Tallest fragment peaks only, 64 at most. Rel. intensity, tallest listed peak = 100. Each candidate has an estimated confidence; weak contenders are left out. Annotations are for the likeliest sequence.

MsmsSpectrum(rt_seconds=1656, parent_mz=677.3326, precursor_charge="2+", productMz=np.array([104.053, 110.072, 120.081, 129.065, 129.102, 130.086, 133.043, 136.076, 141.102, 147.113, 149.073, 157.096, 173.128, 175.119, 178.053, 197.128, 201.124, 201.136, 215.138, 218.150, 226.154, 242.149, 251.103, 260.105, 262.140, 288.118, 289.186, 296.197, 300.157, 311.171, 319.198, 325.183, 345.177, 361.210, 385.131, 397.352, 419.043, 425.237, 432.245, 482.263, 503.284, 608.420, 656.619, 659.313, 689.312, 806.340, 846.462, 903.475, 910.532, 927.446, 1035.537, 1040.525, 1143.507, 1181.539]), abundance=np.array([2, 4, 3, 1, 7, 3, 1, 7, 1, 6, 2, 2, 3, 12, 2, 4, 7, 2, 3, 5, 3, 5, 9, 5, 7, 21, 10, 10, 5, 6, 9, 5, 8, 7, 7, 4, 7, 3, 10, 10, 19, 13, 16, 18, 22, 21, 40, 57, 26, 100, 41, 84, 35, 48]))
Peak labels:
129.102 y1-H2O
130.086 y1-NH3
136.076 immonium Y
147.113 y1
242.149 int. AAV
262.140 y2
288.118 b3
361.210 y3
432.245 y4
503.284 y5
846.462 y8
903.475 y9
Peptide call: TADYGTLEAAVDK 99%
Modified residues: none
Elemental formula: C58H92N14O23
Calculated monoisotopic mass: 1352.6460 Da
Backbone bonds with an ion: 8 of 12
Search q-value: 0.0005
Protein's organism: Chlamydomonas reinhardtii
Observed mass: 1352.651 Da
Order not fixed by the main ion series: T1-D3, T6-E8

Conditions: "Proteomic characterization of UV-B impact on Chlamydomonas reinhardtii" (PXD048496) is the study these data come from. The sample under study is from Chlamydomonas reinhardtii. Sample details: material: cells, membrane-enriched pellet; treatment: UV-B; time: 16 h; medium: High Salt Medium. Protease for the digest: trypsin. These spectra were measured on Q Exactive HF.